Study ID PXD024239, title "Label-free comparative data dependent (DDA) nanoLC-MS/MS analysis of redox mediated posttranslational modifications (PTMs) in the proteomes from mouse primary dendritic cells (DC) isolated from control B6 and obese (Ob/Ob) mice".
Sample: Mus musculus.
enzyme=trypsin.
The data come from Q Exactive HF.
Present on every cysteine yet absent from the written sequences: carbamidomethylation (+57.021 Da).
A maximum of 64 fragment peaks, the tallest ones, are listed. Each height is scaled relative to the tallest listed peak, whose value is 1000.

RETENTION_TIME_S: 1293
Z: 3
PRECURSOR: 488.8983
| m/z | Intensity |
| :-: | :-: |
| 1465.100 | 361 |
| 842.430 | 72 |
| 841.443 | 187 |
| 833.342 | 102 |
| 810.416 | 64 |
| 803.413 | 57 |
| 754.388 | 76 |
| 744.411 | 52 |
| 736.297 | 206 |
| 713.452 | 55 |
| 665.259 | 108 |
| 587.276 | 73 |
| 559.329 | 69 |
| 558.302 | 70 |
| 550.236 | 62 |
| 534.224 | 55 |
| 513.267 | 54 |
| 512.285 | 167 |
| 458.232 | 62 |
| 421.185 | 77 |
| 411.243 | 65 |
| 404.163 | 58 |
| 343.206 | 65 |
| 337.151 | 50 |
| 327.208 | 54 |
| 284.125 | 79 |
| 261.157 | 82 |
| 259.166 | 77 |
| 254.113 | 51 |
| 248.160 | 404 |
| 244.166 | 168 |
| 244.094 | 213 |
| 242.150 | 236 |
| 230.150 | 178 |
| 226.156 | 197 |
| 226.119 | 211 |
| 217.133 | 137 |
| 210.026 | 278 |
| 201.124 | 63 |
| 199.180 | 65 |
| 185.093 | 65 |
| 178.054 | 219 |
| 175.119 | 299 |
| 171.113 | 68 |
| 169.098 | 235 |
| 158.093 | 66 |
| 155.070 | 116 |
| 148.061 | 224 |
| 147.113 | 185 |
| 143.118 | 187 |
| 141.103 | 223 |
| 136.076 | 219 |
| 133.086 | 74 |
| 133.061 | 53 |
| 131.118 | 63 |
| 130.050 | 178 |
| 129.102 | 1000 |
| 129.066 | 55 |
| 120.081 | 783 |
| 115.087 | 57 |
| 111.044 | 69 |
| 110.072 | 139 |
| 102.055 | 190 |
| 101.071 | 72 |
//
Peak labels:
  147.113 y1
  261.157 y2
  421.185 y3
  550.236 y4
  665.259 y5
  736.297 y6
  833.342 y7
  458.232 b8^2
  129.102 y1-18
  404.163 y3-17
  101.071 imm(Q)
  102.055 imm(E)
  120.081 imm(F)
Possible sequences:
1) FKDQLPADECNK, 98%
Molecular formula: C62H97N17O22S
Calculated monoisotopic mass: 1463.6715 Da
Precursor mass error: +1.1 ppm
Intensity explained: 31%
Bond coverage: 7 of 11
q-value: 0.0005
Measured neutral mass: 1463.673 Da